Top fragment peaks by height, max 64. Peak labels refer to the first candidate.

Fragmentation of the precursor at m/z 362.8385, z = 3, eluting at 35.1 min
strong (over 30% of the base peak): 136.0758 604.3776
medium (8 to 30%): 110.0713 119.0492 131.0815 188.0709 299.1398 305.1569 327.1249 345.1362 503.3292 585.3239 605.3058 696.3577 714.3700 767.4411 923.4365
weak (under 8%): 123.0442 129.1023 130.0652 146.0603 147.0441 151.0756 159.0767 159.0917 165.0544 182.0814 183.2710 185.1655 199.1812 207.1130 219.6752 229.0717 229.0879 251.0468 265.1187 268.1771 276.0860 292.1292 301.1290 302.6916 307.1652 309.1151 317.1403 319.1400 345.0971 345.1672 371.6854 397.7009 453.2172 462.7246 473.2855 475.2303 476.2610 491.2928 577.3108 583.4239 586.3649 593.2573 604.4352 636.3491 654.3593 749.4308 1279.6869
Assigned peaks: 182.08 is y1; 319.14 is y2; 397.70 is y6(2+); 923.44 is y7; 605.31 is b5; 453.22 is b7(2+); 301.13 is y2-H2O; 265.12 is a2; 577.31 is a5; 476.26 is int. GRVY; 110.07 is imm(H); 136.08 is imm(Y)
Peptide call: YEGRVYHY [99%]
Formula: C51H67N13O14
Theoretical neutral mass: 1085.4930 Da
Error: +0.6 ppm
Bond coverage: 5 of 7

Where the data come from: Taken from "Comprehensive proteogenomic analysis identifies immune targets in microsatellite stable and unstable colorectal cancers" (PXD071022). The biological source of the sample is Homo sapiens. The sample: material: primary tumor tissue (large intestine); clinical group: colorectal adenocarcinoma; extract: HLA class I peptides (W6/32 immunoprecipitation). No protease digestion was performed before the peptides were measured. These spectra were measured on Orbitrap Ascend.